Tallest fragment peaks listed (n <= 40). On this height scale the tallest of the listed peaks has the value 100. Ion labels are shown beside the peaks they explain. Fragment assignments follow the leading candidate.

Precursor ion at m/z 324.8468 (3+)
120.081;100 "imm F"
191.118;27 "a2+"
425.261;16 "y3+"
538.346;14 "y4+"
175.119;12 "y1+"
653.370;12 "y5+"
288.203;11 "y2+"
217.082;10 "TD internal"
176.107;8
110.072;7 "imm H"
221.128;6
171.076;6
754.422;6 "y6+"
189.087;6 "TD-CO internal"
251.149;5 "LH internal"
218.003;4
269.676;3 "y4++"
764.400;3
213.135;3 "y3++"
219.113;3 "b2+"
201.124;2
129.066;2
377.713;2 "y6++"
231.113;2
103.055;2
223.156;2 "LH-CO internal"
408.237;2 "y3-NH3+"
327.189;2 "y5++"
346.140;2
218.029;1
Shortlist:
1. AFTDLHLR	very strong, 99%
Modified residues: none; Precursor mass error: -0.3 ppm; Matched intensity: 86%; Backbone bonds with an ion: 6 of 7; Protein: Apolipoprotein B-100 (APOB, P04114); Species: Homo sapiens; Termini: one end was not made by the enzyme

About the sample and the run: The specimen is from Homo sapiens. Recorded for this sample: material: HDL from plasma; clinical group: hemodialysis, non-diabetic. The digesting enzyme was trypsin. The instrument used was Q Exactive.